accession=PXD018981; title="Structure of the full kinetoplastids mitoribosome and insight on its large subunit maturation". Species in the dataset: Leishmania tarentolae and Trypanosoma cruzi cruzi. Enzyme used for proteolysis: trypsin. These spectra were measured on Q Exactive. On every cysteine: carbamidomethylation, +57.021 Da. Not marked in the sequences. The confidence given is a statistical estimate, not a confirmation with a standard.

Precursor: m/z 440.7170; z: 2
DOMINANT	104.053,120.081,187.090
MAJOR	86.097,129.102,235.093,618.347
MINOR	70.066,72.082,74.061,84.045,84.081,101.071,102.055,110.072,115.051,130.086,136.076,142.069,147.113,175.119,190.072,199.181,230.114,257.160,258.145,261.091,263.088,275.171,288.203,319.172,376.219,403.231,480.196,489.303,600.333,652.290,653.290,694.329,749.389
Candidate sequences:
- MMELTQK (confidence 99%)
Chemical formula: C36H65N9O12S2; Theoretical neutral mass: 879.4194 Da; Precursor mass error: +0.0 ppm; Source protein: Uncharacterized protein (LtaPh_2900400, A0A640KKK9); Organism: Leishmania tarentolae; Order taken from the database: none
Labelled peaks: imm(M) 104.053, a2 235.093, imm(L/I) 86.097, y5 618.347, y1-H2O 129.102, y3 376.219, y6 749.389, imm(K-NH3) 84.081, y1 147.113, y2 275.171, y4 489.303, imm(E-H2O) 84.045, y2-NH3 258.145, b2 263.088, imm(E) 102.055, imm(T) 74.061, y5-H2O 600.333, imm(Q) 101.071, y1-NH3 130.086, internal ME 261.091, y2-H2O 257.160, internal TQ 230.114